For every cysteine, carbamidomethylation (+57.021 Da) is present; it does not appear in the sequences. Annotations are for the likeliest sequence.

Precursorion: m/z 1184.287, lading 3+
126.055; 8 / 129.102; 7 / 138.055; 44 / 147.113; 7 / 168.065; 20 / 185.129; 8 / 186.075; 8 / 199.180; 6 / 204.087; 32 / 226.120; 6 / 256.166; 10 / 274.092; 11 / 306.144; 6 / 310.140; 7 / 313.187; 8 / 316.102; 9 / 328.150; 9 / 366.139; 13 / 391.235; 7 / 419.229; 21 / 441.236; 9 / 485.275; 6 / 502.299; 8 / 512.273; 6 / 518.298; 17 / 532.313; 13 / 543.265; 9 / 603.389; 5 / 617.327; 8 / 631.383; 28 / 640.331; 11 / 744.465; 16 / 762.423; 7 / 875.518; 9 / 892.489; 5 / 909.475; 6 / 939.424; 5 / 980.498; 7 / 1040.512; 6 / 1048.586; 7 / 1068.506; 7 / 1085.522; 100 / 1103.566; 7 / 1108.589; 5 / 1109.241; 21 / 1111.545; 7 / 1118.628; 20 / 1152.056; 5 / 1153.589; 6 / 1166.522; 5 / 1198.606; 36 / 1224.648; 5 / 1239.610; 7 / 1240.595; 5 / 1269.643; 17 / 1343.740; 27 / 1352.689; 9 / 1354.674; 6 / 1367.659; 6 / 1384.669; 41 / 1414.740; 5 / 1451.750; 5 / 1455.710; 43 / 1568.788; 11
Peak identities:
mz,ion
147.113,y1
502.299,y4
617.327,y5
1085.522,y9
543.265,y9²⁺
1198.606,y10
1269.643,y11
1384.669,y12
1455.710,y13
1568.788,y14
185.129,b2
256.166,b3
419.229,b4
532.313,b5
631.383,b6
744.465,b7
1118.628,b10
1343.740,b12
892.489,b16²⁺
1048.586,b19²⁺
129.102,y1-H2O
485.275,y4-NH3
1068.506,y9-NH3
762.423,b14-H2O²⁺
391.235,a4
603.389,a6
226.120,PQ internal
306.144,AAY internal
310.140,PTE-H2O internal
313.187,LAQ internal
328.150,PTE internal
441.236,PTEL internal
512.273,PTELA internal
640.331,PTELAQ internal
Interpretation: IAAYLVLMKDPQPTELAQLAN(deam)ALPNEQDQQVK - 99%
Formula: C157H256N40O51S; Monoisotopic mass: 3549.8389 Da; Bonds covered: 18 of 31; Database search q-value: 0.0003; Observed mass: 3549.839 Da; Residues whose order the peaks leave open: I1-A2, M8-D10, P11-Q12, P13-L16, A17-Q18, P24-Q27, Q29-V31

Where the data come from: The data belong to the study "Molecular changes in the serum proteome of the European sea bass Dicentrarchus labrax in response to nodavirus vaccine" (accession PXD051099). Organism(s): Dicentrarchus labrax. Sample details: material: blood serum. Proteins were digested with trypsin. Tandem mass spectra were obtained on Orbitrap Exploris 480.